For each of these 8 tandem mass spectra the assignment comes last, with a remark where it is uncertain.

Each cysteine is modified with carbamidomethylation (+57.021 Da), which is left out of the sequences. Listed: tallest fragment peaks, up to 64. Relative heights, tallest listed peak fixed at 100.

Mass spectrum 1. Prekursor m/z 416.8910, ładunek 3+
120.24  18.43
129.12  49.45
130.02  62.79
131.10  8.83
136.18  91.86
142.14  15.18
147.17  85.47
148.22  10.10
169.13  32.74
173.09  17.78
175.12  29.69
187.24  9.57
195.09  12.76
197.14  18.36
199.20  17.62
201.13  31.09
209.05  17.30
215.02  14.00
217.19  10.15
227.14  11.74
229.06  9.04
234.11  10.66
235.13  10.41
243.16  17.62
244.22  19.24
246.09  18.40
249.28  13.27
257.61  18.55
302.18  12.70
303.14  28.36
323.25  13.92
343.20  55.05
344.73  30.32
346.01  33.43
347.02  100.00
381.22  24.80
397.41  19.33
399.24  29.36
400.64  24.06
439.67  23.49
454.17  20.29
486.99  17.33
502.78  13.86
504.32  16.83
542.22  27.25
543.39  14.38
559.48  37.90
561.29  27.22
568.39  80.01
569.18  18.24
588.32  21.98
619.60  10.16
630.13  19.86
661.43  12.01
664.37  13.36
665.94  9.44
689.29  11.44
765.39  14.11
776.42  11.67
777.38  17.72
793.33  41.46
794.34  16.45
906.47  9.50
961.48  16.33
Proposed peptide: [Gln->pyro-Glu]-QSPAVPETLPAR
Certainty: good
Modifications: cyclisation to pyroglutamate on the N-terminus; Molecular formula: C55H89N15O18; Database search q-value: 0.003; Protein match: Isoform 2 of Vacuolar protein sorting-associated protein 28 homolog (VPS28, Q9UK41-2)
Peak labels: 175.12 = y1 | 199.20 = b2 | 246.09 = y2 | 343.20 = y3 | 347.02 = b7 2+ | 397.41 = b8 2+ | 793.33 = b8 | 794.34 = b8 13C | 906.47 = b9

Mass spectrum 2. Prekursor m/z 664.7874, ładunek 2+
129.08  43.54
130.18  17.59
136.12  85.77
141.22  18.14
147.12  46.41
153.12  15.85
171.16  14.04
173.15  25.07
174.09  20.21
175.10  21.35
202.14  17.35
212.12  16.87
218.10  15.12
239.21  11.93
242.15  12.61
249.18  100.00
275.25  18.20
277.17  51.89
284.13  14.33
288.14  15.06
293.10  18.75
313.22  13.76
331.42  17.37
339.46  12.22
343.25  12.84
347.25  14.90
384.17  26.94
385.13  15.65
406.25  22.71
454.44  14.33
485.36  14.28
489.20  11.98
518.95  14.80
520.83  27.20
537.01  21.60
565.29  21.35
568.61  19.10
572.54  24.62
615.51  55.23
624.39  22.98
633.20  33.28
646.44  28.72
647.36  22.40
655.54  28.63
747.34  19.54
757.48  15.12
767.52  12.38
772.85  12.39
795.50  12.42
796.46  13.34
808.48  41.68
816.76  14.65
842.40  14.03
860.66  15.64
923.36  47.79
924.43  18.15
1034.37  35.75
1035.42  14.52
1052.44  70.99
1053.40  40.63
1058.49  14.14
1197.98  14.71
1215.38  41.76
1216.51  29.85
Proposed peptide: FEMESGEEDKK
Certainty: good
Runners-up: FEEMSGEEDKK (speculative)
The peaks leave doubt about the order of one residue pair.
Modifications: none; Molecular formula: C55H85N13O23S; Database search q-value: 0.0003; Protein match: Flagellum-associated coiled-coil domain-containing protein 1 (FLACC1, Q96Q35)
Peak labels for the first candidate: 129.08 = y1-H2O | 147.12 = y1 | 249.18 = a2 | 275.25 = y2 | 277.17 = b2 | 1052.44 = y9 | 1053.40 = y9 13C

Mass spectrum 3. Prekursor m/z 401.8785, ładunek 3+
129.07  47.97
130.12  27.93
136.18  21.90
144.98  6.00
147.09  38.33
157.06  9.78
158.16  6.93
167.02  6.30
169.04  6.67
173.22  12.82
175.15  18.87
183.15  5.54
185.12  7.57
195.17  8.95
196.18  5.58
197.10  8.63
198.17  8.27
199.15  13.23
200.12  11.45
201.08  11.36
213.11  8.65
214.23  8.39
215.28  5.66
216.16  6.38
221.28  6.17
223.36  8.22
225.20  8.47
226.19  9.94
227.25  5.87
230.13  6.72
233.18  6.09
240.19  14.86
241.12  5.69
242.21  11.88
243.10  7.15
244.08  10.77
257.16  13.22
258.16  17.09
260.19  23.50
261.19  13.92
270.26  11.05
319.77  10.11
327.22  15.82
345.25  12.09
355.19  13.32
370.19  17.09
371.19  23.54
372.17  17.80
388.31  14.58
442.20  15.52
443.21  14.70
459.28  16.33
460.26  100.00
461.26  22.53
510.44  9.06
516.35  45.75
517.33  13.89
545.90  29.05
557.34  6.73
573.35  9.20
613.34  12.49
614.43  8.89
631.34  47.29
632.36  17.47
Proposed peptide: KQEEETAQLK
Certainty: good
Modifications: none; Molecular formula: C50H86N14O20; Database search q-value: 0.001; Protein match: Rab GTPase-activating protein 1-like, isoform 10 (RABGAP1L, B7ZAP0)
Peak labels: 129.07 = y1-H2O or b2 2+ | 147.09 = y1 | 230.13 = y4 2+ | 242.21 = y2-H2O | 257.16 = b2 | 258.16 = b4 2+ | 260.19 = y2 | 345.25 = y6 2+ | 370.19 = y3-H2O | 388.31 = y3 | 459.28 = y4

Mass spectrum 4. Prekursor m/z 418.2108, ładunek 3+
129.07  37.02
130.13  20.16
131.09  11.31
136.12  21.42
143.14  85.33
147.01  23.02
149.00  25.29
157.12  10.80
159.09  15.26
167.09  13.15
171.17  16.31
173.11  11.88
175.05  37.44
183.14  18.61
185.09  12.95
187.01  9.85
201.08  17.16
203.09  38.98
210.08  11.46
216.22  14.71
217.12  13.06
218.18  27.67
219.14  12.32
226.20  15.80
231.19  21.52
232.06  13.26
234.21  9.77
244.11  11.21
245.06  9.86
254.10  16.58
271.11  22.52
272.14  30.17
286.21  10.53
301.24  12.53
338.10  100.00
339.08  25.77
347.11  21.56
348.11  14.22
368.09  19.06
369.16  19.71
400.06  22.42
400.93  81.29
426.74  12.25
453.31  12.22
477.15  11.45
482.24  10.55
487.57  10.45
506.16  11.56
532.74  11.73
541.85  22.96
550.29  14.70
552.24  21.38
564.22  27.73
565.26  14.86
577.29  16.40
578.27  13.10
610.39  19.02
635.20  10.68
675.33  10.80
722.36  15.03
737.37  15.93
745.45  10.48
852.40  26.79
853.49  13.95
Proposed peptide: AVTEDGKVDYR
Certainty: firm
Modifications: none; Molecular formula: C53H85N15O20; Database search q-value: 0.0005; Protein match: Pre-mRNA-splicing factor ATP-dependent RNA helicase PRP16 (DHX38, Q92620)
Peak labels: 136.12 = Y immonium | 143.14 = a2 | 175.05 = y1 | 244.11 = a3 | 254.10 = b3-H2O | 272.14 = b3 | 338.10 = y2 | 369.16 = y6 2+ | 400.93 = b8 2+ | 426.74 = y7 2+ | 453.31 = y3 | 541.85 = y9 2+ | 552.24 = y4 | 737.37 = y6 | 852.40 = y7 | 853.49 = y7 13C

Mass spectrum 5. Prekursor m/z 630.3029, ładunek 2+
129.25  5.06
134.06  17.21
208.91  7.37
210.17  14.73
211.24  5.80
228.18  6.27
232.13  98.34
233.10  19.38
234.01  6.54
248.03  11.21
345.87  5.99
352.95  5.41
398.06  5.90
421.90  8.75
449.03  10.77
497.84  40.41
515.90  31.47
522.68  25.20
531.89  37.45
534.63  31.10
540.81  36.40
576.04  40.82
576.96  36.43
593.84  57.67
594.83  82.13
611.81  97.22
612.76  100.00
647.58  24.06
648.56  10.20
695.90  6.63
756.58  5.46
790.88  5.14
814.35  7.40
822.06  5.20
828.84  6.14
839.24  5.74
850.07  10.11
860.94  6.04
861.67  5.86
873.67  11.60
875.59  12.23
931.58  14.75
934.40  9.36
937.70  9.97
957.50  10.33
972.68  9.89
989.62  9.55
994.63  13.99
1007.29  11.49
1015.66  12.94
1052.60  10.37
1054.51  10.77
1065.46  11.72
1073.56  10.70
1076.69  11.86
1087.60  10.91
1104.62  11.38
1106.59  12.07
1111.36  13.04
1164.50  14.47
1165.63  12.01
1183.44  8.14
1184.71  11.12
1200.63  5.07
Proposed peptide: CQIIPNMGNGR
Certainty: fair
Peak labels: 232.13 = y2 | 534.63 = y5 | 612.76 = b5

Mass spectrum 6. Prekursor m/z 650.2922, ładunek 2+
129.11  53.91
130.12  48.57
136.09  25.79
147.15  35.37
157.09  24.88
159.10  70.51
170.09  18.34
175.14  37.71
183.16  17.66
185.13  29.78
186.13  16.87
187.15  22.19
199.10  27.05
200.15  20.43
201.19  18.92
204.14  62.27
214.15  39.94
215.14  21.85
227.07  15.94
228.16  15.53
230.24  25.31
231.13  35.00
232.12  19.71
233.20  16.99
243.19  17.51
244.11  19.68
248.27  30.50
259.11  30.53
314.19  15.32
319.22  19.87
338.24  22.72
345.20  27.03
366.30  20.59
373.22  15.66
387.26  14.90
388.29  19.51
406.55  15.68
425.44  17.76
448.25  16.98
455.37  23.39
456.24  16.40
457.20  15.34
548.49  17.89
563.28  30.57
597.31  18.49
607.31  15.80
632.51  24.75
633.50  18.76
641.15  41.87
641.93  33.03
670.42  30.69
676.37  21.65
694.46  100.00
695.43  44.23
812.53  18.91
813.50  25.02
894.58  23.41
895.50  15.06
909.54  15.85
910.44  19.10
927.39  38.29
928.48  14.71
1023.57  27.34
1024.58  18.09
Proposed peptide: WWNHIDEDGK
Certainty: firm
Modifications: none; Molecular formula: C59H78N16O18; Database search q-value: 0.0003
Peak labels: 129.11 = y1-H2O | 147.15 = y1 | 187.15 = y2-NH3 | 204.14 = y2 | 319.22 = y3 | 345.20 = a2 | 373.22 = b2 | 448.25 = y4 | 563.28 = y5 | 607.31 = b4-NH3 | 641.15 = precursor-H2O 2+ | 676.37 = y6 | 813.50 = y7 | 910.44 = y8-NH3 | 927.39 = y8 | 928.48 = y8 13C

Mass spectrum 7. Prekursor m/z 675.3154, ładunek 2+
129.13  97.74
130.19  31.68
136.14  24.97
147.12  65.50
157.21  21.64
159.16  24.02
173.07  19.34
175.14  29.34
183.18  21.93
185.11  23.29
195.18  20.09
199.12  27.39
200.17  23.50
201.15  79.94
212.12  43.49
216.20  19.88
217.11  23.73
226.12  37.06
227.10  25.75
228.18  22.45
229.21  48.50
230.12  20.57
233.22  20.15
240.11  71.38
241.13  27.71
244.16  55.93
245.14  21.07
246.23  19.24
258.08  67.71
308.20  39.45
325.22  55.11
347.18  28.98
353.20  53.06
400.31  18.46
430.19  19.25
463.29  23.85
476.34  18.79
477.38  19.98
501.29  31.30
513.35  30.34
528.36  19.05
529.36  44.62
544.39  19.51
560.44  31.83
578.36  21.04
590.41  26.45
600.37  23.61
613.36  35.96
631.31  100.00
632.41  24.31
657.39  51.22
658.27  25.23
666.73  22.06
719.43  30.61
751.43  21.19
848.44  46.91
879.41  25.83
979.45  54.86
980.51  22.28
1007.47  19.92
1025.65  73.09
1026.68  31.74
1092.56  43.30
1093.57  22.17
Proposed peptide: EQLMEENESLK
Certainty: firm
Modifications: none; Molecular formula: C55H92N14O23S; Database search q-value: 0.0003; Protein match: Bridge-like lipid transfer protein family member 3B (BLTP3B, A0JNW5)
Peak labels: 129.13 = y1-H2O | 147.12 = y1 | 240.11 = b2-H2O | 258.08 = b2 | 347.18 = y3 | 353.20 = b3-H2O | 476.34 = y4 | 590.41 = y5 | 631.31 = b5 | 632.41 = b5 13C | 719.43 = y6 | 848.44 = y7 | 979.45 = y8 | 980.51 = y8 13C | 1092.56 = y9 | 1093.57 = y9 13C

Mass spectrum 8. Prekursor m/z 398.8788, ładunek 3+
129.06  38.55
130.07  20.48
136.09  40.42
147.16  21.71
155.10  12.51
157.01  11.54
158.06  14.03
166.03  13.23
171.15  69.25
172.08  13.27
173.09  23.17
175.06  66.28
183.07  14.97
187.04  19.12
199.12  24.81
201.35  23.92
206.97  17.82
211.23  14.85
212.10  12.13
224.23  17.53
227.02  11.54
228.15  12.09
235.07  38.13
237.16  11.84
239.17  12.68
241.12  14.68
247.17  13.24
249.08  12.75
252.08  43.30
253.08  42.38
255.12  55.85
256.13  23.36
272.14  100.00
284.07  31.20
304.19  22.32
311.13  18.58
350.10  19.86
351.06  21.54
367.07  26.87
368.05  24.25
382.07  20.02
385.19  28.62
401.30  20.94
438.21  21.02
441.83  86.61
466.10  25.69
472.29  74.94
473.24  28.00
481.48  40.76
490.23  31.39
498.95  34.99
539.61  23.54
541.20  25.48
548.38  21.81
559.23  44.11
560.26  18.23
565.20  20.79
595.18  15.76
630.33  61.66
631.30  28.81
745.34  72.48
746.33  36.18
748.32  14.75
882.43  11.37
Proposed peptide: VVNHDASSIPR
Certainty: firm
Modifications: none; Molecular formula: C50H83N17O17; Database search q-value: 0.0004; Protein match: RNA cytosine C(5)-methyltransferase NSUN2 (NSUN2, Q08J23)
Peak labels: 158.06 = y1-NH3 | 171.15 = a2 | 175.06 = y1 | 199.12 = b2 | 272.14 = y2 | 385.19 = y3 | 441.83 = y8 2+ | 472.29 = y4 | 473.24 = y4 13C | 498.95 = y9 2+ | 548.38 = y10 2+ | 559.23 = y5 | 560.26 = y5 13C | 565.20 = b5 | 630.33 = y6 | 631.30 = y6 13C | 745.34 = y7 | 746.33 = y7 13C | 882.43 = y8

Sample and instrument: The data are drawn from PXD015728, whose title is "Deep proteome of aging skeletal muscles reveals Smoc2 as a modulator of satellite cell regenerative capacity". The origin of the sample is Homo sapiens. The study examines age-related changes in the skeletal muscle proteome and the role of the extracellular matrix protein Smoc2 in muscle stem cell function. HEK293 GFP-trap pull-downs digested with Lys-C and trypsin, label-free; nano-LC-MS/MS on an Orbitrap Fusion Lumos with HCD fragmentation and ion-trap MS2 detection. Protease for the digest: trypsin. The data come from Orbitrap Fusion Lumos. Fragments were measured at unit resolution, so match them within 0.5 m/z.